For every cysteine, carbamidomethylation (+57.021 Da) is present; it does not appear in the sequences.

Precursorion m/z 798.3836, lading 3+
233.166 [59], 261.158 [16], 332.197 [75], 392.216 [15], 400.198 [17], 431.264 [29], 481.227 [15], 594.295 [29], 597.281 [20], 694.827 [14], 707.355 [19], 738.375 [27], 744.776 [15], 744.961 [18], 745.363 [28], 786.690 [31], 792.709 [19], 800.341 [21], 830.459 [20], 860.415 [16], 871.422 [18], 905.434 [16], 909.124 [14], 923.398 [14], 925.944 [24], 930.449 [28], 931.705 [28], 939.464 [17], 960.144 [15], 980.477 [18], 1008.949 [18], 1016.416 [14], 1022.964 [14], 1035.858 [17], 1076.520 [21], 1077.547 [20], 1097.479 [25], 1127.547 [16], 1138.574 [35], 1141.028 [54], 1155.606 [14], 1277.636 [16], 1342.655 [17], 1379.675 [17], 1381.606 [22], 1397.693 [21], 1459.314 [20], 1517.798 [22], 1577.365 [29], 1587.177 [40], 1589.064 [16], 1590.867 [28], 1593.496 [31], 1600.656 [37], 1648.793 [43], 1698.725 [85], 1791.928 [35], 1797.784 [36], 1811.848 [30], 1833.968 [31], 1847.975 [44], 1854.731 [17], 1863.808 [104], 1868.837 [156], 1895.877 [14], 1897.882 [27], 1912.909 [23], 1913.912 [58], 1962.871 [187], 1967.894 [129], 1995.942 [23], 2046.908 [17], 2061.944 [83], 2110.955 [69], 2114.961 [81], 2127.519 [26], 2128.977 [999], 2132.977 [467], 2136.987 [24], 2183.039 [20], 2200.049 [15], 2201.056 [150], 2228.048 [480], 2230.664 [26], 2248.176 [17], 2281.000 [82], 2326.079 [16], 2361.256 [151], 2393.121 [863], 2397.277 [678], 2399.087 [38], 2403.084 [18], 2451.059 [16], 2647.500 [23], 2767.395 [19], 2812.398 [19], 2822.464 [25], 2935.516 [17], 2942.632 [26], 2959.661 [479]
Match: LFAVVYHHGNSATGGHYTTDVF
Assignment confidence: near certain, 99%
Alternatives: -
Elemental formula: C110H153N29O32 | Matched intensity: 53% | Bonds covered: 13 of 21 | From protein: Ubiquitin carboxyl-terminal hydrolase 10 (Usp10, P52479) | Position in protein: 728-749 | Neutral mass: 2392.129 Da | Peptide ends: one end was not made by the enzyme
Peak assignments:
233.166 → a2+
261.158 → b2+
332.197 → b3+
400.198 → internal VYH
431.264 → b4+
481.227 → y4+
792.709 → precursor-NH3+++
830.459 → b7+
923.398 → y17-H2O++
1022.964 → y19-NH3++
1097.479 → y10+
1138.574 → b10+
1379.675 → b13-H2O+
1397.693 → b13+
1648.793 → b16+
1811.848 → b17+
1863.808 → y17+
1895.877 → b18-NH3+
1912.909 → b18+
1962.871 → y18+
1995.942 → b19-H2O+
2061.944 → y19+
2110.955 → b20-H2O+
2114.961 → y20-H2O+
2128.977 → b20+
2132.977 → y20+
2200.049 → a21+
2228.048 → b21+
2393.121 → precursor+

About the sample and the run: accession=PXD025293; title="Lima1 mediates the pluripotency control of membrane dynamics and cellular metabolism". This sample is of Mus musculus origin. Proteins were proteolysed with trypsin. Spectra from timsTOF Pro. These are deconvoluted peaks, so an ion of higher charge, the precursor included, can appear at its 1+ m/z.